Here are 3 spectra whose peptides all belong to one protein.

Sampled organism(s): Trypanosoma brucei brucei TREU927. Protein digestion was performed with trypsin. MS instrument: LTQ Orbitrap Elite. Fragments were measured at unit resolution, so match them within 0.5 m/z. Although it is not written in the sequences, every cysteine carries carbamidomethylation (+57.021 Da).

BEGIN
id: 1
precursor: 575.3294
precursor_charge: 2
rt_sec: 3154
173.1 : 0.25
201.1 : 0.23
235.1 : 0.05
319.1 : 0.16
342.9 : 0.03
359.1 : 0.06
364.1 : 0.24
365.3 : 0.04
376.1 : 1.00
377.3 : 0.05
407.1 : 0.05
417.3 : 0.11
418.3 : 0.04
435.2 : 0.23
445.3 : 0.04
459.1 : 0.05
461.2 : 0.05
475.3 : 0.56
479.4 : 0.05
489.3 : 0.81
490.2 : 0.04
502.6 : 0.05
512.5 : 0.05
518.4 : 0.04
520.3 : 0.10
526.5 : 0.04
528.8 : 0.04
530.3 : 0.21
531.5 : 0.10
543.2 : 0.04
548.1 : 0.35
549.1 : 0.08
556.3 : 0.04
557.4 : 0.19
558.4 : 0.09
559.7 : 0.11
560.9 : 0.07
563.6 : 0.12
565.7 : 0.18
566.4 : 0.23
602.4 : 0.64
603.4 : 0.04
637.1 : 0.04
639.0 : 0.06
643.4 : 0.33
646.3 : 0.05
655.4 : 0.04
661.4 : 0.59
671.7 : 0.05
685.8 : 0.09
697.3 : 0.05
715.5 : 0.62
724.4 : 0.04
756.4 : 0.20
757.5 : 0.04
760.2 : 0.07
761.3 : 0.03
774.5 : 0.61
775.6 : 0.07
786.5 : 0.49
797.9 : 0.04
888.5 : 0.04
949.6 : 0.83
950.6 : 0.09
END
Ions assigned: 376.1 y3, 489.3 y4, 602.4 y5, 715.5 y6, 786.5 y7, 949.6 y8, 475.3 y8²⁺, 201.1 b2, 364.1 b3, 435.2 b4, 661.4 b6, 774.5 b7, 888.5 b8, 359.1 y3-NH3, 417.3 b4-H2O, 530.3 b5-H2O, 643.4 b6-H2O, 756.4 b7-H2O, 173.1 a2, 566.4 parent-H2O²⁺, 377.3 y3 13C, 490.2 y4 13C, 531.5 b5-H2O 13C, 603.4 y5 13C, 757.5 b7-H2O 13C, 775.6 b7 13C, 950.6 y8 13C
ID: SLYALLLNDK
ID confidence: very high

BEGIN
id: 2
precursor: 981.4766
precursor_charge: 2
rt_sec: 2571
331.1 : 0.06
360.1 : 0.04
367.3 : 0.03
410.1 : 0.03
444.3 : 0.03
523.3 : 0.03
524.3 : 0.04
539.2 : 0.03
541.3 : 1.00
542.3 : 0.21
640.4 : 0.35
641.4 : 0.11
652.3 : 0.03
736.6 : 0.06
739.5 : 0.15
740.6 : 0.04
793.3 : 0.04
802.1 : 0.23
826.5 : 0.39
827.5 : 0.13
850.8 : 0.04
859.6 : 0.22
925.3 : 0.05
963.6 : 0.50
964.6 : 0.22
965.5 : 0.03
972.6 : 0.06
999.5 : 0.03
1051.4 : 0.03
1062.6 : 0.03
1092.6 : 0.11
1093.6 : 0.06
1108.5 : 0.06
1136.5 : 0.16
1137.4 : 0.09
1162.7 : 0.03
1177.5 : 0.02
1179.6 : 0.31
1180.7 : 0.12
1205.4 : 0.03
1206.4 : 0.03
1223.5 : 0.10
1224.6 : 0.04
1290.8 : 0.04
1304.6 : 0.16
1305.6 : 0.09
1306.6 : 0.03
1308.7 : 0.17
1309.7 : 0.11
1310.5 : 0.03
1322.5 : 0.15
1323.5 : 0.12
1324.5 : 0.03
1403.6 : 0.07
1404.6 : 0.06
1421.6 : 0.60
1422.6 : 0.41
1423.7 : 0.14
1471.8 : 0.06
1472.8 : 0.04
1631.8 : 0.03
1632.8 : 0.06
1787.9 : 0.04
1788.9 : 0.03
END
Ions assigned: 331.1 y3, 444.3 y4, 541.3 y5, 640.4 y6, 739.5 y7, 826.5 y8, 963.6 y9, 1092.6 y10, 1179.6 y11, 1308.7 y12, 1471.8 y13, 736.6 y13²⁺, 802.1 y14²⁺, 859.6 y15²⁺, 360.1 b3, 999.5 b8, 1136.5 b9, 1223.5 b10, 1322.5 b11, 1421.6 b12, 1631.8 b14, 1787.9 b16, 523.3 y5-H2O, 524.3 y5-NH3, 1162.7 y11-NH3, 1290.8 y12-H2O, 1205.4 b10-H2O, 1304.6 b11-H2O, 1403.6 b12-H2O, 1108.5 a9, 972.6 parent-H2O²⁺, 542.3 y5 13C, 641.4 y6 13C, 740.6 y7 13C, 827.5 y8 13C, 964.6 y9 13C, 1093.6 y10 13C, 1137.4 b9 13C, 1180.7 y11 13C, 1206.4 b10-H2O 13C, 1224.6 b10 13C, 1305.6 b11-H2O 13C, 1309.7 y12 13C, 1323.5 b11 13C, 1404.6 b12-H2O 13C, 1422.6 b12 13C, 1472.8 y13 13C, 1788.9 b16 13C
ID: LMDMYESEHSVVPIGVR
ID confidence: very high

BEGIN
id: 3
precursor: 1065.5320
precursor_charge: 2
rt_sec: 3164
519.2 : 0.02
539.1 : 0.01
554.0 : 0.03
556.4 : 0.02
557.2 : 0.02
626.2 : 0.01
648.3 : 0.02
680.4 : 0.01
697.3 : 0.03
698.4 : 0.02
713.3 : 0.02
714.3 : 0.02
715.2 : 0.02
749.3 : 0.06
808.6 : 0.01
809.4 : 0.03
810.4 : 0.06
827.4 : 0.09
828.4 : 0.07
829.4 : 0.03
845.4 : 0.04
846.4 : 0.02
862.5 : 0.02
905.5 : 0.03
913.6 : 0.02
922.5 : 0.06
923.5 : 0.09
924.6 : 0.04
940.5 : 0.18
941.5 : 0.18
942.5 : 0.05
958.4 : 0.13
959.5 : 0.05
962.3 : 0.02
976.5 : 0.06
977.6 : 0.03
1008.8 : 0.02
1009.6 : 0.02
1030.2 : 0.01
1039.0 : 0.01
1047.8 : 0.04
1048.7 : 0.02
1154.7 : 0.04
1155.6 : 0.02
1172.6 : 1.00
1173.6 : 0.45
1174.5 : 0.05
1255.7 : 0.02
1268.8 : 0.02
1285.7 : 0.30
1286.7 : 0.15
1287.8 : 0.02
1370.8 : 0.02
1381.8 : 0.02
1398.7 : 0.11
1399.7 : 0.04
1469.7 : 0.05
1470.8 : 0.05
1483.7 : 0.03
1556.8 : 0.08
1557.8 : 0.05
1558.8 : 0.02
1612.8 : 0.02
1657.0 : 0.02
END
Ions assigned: 519.2 y4, 749.3 y6, 862.5 y7, 976.5 y8, 1172.6 y10, 1285.7 y11, 1398.7 y12, 1469.7 y13, 1556.8 y14, 958.4 b10, 714.3 b8-H2O, 827.4 b9-H2O, 940.5 b10-H2O, 941.5 b10-NH3, 942.5 b10-NH3 13C, 977.6 y8 13C, 1173.6 y10 13C, 1286.7 y11 13C, 1399.7 y12 13C, 1470.8 y13 13C, 1557.8 y14 13C
ID: NSEGSVSALLPVNLTENEEK
ID confidence: very high

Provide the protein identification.
Uncharacterized protein (Tb04.2L9.800, Q581S8).

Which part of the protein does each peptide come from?
SLYALLLNDK (629-638), NSEGSVSALLPVNLTENEEK (802-821), LMDMYESEHSVVPIGVR (829-845).

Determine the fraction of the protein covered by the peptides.
Coverage: 47 of 970 residues, 5%.